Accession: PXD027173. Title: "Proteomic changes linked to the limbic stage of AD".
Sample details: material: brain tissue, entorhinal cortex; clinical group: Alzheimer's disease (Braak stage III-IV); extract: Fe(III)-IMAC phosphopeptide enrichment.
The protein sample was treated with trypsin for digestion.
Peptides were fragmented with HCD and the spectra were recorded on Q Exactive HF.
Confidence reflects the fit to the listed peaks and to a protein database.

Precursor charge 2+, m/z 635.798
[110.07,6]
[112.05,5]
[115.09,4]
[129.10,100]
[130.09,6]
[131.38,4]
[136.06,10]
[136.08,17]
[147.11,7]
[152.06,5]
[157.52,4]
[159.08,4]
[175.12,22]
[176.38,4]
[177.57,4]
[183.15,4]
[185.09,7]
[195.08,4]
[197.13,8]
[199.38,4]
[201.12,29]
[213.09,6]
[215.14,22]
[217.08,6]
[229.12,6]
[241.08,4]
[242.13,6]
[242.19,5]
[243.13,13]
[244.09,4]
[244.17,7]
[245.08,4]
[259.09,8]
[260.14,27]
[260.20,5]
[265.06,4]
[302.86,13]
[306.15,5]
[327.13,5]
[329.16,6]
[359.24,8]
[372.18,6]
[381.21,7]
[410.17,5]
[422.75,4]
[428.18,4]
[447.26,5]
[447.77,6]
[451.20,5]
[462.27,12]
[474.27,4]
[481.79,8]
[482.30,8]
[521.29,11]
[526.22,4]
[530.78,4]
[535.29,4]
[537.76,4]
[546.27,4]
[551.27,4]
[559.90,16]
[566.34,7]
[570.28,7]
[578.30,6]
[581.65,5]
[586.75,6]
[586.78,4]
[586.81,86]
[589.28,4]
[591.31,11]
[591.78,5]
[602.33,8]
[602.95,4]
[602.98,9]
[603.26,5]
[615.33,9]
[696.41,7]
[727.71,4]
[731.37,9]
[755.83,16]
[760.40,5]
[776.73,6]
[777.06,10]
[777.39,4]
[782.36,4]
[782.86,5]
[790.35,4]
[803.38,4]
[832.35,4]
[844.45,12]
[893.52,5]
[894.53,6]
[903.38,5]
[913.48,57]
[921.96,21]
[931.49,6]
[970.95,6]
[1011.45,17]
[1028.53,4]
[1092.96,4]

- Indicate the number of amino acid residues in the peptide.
  10 residues in total.

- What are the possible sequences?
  {"MKS(ph)LEQDALR": "99%"}

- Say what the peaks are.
  y1 (175.12) | b2-H2O (242.13) | b2 (260.14) | b3-H3PO4 (329.16) | y3 (359.24) | y4 (474.27) | y9-H3PO4(2+) (521.29) | y9(2+) (570.28) | precursor-H3PO4(2+) (586.81) | y5 (602.33) | y6 (731.37) | y7 (844.45) | y8-H3PO4 (913.48) | y8 (1011.45)

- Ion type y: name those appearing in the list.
  y1, y3, y4, y5, y6, y7, y8 and y9.

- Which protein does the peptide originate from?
  Protein scribble homolog (SCRIB, Q14160), residues 1506 to 1515.

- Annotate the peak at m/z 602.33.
  The peak at m/z 602.33 belongs to y5, i.e. the last 5 residues (QDALR), charge 1+.

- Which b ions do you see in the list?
  b2.